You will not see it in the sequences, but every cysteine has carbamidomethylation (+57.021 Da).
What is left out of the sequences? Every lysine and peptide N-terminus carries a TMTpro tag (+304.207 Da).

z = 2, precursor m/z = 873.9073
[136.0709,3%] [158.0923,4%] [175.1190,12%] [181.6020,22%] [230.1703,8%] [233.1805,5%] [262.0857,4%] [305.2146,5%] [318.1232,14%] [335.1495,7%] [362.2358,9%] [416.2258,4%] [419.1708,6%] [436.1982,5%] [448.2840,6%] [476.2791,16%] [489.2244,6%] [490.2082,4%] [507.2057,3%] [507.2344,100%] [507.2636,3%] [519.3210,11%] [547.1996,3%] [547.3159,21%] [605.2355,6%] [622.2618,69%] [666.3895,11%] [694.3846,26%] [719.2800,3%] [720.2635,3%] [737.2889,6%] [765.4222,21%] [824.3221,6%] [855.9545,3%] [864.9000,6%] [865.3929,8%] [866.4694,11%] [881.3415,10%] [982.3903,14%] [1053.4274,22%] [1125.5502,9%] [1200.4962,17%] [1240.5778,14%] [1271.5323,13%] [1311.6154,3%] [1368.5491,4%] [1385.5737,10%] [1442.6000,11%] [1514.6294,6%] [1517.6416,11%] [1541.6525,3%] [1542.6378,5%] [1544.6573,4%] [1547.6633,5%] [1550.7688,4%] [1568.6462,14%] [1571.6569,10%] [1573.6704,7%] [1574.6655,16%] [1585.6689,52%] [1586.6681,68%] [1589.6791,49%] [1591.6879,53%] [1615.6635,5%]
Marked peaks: y1 +R 175.1190, y2 +C 335.1495, y3 +T 436.1982, y4 +A 507.2344, y5 +D 622.2618, y6 +D 737.2889, y7 +S 824.3221, y8 +G 881.3415, y9 +T 982.3903, y10 +A 1053.4274, y11 +F 1200.4962, y12 +A 1271.5323, y13 +N 1385.5737, b1 +G 362.2358, b2 +N 476.2791, b3 +A 547.3159, b4 +F 694.3846, b5 +A 765.4222, b6 +T 866.4694, b9 +GSD 1125.5502, b10 +D 1240.5778, b11 +A 1311.6154, y1-17 158.0923, y2-17 318.1232, y3-17 419.1708, y4-18 489.2244, y4-17 490.2082, y5-17 605.2355, y6-18 719.2800, y6-17 720.2635, y13-17 1368.5491, a2 448.2840, a3 519.3210, a4 666.3895, prec-18(2+) 864.9000, prec-17(2+) 865.3929, internal TC 262.0857, whole tag 305.2146
Putative peptide: GNAFATGSDDATCR, 0.99
Chemical formula: C64[13C]7H112N20[15N]2O27S | Precursor error: +2.1 ppm | Matched intensity: 58% | Backbone bonds with an ion: 13 of 13 | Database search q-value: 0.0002 | Taxon: Mus musculus | Specificity: one end was not made by the enzyme | Residues the ladder does not order: none

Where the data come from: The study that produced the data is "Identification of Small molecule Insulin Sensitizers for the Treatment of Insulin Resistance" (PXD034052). The sample under study is from Mus musculus. Sample conditions: multiplex: pooled TMTpro-16plex channels of mixed experimental conditions. Digestion protease: trypsin. Acquired on Orbitrap Eclipse with HCD.